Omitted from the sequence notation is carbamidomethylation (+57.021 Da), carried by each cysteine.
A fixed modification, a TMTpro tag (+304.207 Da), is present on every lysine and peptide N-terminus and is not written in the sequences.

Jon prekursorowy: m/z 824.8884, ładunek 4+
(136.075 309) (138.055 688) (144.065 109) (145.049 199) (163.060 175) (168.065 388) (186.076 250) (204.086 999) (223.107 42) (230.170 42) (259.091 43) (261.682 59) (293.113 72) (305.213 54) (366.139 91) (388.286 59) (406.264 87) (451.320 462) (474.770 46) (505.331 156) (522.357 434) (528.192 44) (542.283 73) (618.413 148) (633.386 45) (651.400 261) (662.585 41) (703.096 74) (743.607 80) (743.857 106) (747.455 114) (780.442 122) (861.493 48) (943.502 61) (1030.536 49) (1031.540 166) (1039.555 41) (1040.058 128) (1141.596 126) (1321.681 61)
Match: TVLEN[Glycan:HexNAc2Hex5]STSYEEAK at M+1
Assignment confidence: highly likely
Next best: n/a
PTMs: an N-glycan of composition HexNAc2Hex5 on N5; Formula: C124[13C]14H225N19[15N]4O67; Calculated monoisotopic mass: 3294.5257 Da; Matched intensity: 89%; Cleavages seen: 11 of 12; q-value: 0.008; Species: Homo sapiens; Observed mass: 3295.524 Da (M+1 peak)
Peak assignments: 451.320 [y1], 522.357 [y2], 261.682 [y2(2+)], 651.400 [y3], 780.442 [y4], 943.502 [y5], 1030.536 [y6], 406.264 [b1], 505.331 [b2], 618.413 [b3], 747.455 [b4], 861.493 [b5], 633.386 [y3-18], 138.055 [HexNAc fragment], 144.065 [HexNAc fragment], 168.065 [HexNAc-2H2O], 186.076 [HexNAc-H2O], 204.086 [HexNAc], 366.139 [HexHexNAc], 528.192 [Hex2HexNAc], 662.585 [Y3(4+)], 703.096 [Y4(4+)], 743.607 [Y5(4+)], 1040.058 [Y0(2+)], 1141.596 [Y1(2+)], 259.091 [internal EE], 293.113 [internal YE], 136.075 [imm Y], 305.213 [whole tag], 743.857 [Y5(4+) 13C], 1031.540 [y6 13C]

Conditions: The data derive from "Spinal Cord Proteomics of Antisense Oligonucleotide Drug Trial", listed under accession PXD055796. organism=Homo sapiens. Recorded for this sample: run type: fraction series; material: spinal cord tissue; extract: high-pH reversed-phase peptide fraction; fraction: 55. The peptides result from digestion with trypsin. Measured on Orbitrap Astral (HCD).